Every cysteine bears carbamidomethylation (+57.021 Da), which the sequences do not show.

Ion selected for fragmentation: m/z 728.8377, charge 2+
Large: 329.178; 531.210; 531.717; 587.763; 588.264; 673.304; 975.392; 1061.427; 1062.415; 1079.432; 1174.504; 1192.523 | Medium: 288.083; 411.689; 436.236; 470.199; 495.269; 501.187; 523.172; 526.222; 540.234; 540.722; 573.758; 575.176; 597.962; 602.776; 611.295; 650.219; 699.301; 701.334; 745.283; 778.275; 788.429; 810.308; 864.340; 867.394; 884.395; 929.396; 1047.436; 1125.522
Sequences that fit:
#1 SIQTTCGDDTIVF: 60%
Precursor neutral mass: 1455.661 Da
Labelled peaks:
1079.432 → b10
1061.427 → b10-H2O
1174.504 → b11-H2O
1062.415 → b10-NH3
329.178 → b3
1192.523 → b11
673.304 → b6-H2O
288.083 → int GDD

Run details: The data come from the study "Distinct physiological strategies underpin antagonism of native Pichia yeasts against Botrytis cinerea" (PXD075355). The study's record names Pichia kudriavzevii and Pichia kluyveri. The study examines the physiological strategies by which native Pichia yeasts antagonise the grey mould fungus Botrytis cinerea. Proteomes of Pichia kluyveri and Pichia kudriavzevii grown in mono-culture were profiled by label-free proteomics; only one run per species is deposited here. Conditions of this sample: material: cells from culture; treatment: mono-culture. Protein cleavage by trypsin. Instrument = timsTOF Pro.